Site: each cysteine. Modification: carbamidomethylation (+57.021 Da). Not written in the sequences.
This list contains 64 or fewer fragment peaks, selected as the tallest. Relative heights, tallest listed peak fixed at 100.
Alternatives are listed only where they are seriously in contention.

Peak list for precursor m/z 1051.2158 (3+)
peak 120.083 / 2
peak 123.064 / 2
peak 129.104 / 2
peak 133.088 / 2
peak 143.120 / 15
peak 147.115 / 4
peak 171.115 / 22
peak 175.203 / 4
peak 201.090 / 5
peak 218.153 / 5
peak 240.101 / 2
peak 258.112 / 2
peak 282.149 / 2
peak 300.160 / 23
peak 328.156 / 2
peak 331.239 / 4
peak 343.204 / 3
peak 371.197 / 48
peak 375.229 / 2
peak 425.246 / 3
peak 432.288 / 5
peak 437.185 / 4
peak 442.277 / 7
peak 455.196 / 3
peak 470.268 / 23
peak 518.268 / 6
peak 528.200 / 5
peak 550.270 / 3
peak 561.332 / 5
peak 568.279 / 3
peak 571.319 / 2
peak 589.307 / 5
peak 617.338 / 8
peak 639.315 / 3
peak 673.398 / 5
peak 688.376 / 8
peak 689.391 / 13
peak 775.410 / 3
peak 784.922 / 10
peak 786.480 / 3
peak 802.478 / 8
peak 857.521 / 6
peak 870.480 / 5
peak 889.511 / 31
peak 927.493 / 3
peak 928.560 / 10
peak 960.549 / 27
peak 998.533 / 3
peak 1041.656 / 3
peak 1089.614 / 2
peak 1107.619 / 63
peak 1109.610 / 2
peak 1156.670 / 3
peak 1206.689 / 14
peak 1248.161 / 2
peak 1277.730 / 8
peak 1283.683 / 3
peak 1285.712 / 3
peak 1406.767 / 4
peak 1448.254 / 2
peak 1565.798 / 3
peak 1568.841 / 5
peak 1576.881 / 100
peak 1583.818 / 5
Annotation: 129.104 = y(1)-H2O | 147.115 = y(1) | 240.101 = b(2)-H2O | 258.112 = b(2) | 375.229 = y(3) | 455.196 = b(5)-H2O | 568.279 = b(6)-H2O | 639.315 = b(7)-H2O | 673.398 = y(6) | 784.922 = y(15)++ | 786.480 = y(7) | 857.521 = y(8) | 928.560 = y(9) | 1156.670 = y(11) | 1248.161 = y(24)++ | 1283.683 = y(25)++ | 1285.712 = y(12) | 1565.798 = b(16)-H2O | 1568.841 = y(15) | 1583.818 = b(16)
First choice: EQGGTIAGEGIKVDLDPGEEDIAAINALVEK
ID confidence: 90%
Elemental formula: C135H223N35O51
Error: +10.3 ppm
Matched intensity: 13%
Backbone bonds with an ion: 12 of 30
Observed mass: 3150.626 Da

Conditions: Conditions of this sample: material: bacterial cells; medium: meat simulation medium; time: exponential growth phase. enzyme=trypsin. Spectra were acquired by HCD fragmentation; the instrument was Q Exactive HF-X.